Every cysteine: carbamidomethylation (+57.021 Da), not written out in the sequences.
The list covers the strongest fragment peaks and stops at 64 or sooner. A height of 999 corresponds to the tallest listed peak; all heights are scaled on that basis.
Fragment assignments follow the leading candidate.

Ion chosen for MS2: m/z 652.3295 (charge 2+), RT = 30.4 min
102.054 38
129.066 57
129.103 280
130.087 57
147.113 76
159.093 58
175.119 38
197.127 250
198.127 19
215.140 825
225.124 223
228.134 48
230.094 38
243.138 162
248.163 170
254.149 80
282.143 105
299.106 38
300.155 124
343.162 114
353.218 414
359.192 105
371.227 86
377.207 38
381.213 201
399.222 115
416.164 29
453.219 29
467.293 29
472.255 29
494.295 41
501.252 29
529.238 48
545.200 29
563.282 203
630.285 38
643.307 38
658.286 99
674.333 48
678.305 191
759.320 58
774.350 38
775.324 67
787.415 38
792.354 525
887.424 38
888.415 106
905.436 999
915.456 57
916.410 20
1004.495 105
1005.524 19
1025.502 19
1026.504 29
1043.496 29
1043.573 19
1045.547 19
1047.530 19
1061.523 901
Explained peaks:
* 147.113 = y1
* 248.163 = y2
* 377.207 = y3
* 563.282 = y4
* 678.305 = y5
* 792.354 = y6
* 905.436 = y7
* 453.219 = y7++
* 1004.495 = y8
* 1061.523 = y9
* 243.138 = b2
* 300.155 = b3
* 399.222 = b4
* 129.103 = y1-H2O
* 130.087 = y1-NH3
* 359.192 = y3-H2O
* 774.350 = y6-H2O
* 775.324 = y6-NH3
* 887.424 = y7-H2O
* 888.415 = y7-NH3
* 1043.496 = y9-H2O
* 225.124 = b2-H2O
* 282.143 = b3-H2O
* 381.213 = b4-H2O
* 494.295 = b5-H2O
* 102.054 = a1
* 215.140 = a2
* 371.227 = a4
* 228.134 = LN internal
* 343.162 = LND internal
* 529.238 = LNDW internal
* 545.200 = NDWE internal
* 159.093 = imm W
Peptide call: EIGVLNDWETK (0.99)
Monoisotopic mass: 1302.6456 Da
Intensity explained: 80%
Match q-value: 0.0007
From protein: Probable steroid-binding protein 3 (LOC101515674, A0A1S2Y994)
Position in protein: 77-87
Species: Cicer arietinum
Measured neutral mass: 1302.644 Da
Residues the ladder does not order: E1-I2

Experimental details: Origin (species): Cicer arietinum. Enzymatic digestion was performed using trypsin. Data acquired on TripleTOF 6600.